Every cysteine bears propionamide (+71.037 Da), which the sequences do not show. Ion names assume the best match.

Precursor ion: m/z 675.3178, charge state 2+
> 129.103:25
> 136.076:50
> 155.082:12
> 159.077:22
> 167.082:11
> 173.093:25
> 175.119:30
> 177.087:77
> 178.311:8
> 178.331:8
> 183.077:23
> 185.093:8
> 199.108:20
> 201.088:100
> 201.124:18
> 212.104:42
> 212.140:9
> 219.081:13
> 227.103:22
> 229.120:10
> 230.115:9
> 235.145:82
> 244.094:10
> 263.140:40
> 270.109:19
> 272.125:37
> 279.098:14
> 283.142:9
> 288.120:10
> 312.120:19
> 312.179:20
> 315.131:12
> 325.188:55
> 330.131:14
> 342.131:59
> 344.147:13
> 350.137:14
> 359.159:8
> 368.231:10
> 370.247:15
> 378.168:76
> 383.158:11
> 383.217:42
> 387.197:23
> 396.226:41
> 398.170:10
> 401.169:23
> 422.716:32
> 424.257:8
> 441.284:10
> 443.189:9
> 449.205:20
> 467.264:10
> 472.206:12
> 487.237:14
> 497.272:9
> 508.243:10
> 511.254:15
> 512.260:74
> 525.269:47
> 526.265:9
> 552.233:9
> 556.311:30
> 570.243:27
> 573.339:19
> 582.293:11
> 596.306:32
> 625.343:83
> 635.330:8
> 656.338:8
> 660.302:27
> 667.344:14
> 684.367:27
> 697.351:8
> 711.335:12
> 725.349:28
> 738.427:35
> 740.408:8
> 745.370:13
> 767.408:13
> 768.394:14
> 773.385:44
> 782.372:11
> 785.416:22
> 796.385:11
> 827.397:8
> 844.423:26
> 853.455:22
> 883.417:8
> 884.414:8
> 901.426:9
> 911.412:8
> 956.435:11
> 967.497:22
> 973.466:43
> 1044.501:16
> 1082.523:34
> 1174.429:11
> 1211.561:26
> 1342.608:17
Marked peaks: imm. Y = 136.08, y(2)-H2O = 159.08, y(2) = 177.09, a(2) = 235.15, b(2) = 263.14, int(AEA) = 272.13, int(APN) = 283.14, y(3)-H2O = 288.12, int(EAE-H2O) = 312.12, int(PNL) = 325.19, int(EAE) = 330.13, int(YDA) = 350.14, y(4)-H2O = 359.16, b(3) = 378.17, int(APNL) = 396.23, int(DAPN) = 398.17, int(AEAE) = 401.17, b(4) = 449.21, int(PNLAE) = 525.27, int(PNLAEA) = 596.31, b(6) = 660.30, b(7) = 773.39, b(8)-NH3 = 827.40, b(8) = 844.42, y(9)-H2O = 883.42, y(9)-H2O M+1 = 884.41, y(9) = 901.43, b(9)-NH3 = 956.44, b(9) = 973.47, b(10) = 1044.50
Peptide matches: {"VYDAPNLAEAEAS": "very high"}
Modified residues: none
Elemental formula: C58H88N14O23
Theoretical neutral mass: 1348.6147 Da
Mass error: +4.7 ppm
Cleavages seen: 9 of 12
Termini: one end was not made by the enzyme

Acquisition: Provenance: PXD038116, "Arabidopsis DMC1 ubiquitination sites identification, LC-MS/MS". In vitro ubiquitinated recombinant DMC1 reduced with DTT, alkylated with acrylamide, FASP trypsin digestion; nanoLC (EASY-nLC 1200, C18) on Orbitrap Fusion Lumos, data-dependent HCD MS/MS. Sample conditions: organism: Arabidopsis thaliana; material: recombinant DMC1 protein purified from Escherichia coli; treatment: in vitro ubiquitination assay. Digestion enzyme: trypsin. Instrument | Orbitrap Fusion Lumos.